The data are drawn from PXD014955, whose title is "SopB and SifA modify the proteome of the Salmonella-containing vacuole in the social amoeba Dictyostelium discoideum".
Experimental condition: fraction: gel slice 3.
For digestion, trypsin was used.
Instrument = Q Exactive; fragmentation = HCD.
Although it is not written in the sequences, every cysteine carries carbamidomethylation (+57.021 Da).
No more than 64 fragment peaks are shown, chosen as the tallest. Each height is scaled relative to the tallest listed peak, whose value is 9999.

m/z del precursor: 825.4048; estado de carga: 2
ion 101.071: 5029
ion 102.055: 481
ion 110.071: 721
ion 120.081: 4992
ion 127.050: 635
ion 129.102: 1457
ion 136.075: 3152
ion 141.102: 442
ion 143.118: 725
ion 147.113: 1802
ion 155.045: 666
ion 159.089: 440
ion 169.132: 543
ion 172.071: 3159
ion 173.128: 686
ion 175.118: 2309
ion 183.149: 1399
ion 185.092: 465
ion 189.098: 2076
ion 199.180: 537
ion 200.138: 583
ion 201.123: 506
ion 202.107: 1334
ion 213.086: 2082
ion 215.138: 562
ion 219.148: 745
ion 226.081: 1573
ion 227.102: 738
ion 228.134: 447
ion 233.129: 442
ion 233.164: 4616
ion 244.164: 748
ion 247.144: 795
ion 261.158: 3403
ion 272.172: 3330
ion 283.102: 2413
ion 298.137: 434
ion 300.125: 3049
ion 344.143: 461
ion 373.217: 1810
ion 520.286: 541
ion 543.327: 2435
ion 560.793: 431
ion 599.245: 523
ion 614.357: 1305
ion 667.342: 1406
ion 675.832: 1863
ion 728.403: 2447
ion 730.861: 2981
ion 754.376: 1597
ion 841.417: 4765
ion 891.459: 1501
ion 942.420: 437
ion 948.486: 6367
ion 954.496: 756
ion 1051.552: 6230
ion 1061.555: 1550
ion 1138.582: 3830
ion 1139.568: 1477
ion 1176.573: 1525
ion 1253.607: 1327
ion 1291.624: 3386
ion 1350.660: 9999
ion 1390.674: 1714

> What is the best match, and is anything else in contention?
{"GNQPDSPISSFFTPR": "90%"}

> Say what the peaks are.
{"y12": 1350.660, "y9": 1051.552, "imm Q": 101.071, "imm F": 120.081, "y7": 841.417, "y10": 1138.582, "y2": 272.172, "b2": 172.071, "b3": 300.125, "y13-H2O++": 730.861, "b3-NH3": 283.102, "y1": 175.118, "int(PD)": 213.086, "y12++": 675.832, "y3": 373.217, "y6": 754.376, "y5": 667.342, "y11": 1253.607, "y8": 954.496, "int(IS-CO)": 173.128, "b2-NH3": 155.045, "y4": 520.286, "b6": 599.245, "int(IS)": 201.123, "int(SP)": 185.092, "y10-H2O++": 560.793}

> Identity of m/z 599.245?
What appears at m/z 599.245 is b6, namely the first 6 residues (GNQPDS), charge 1+.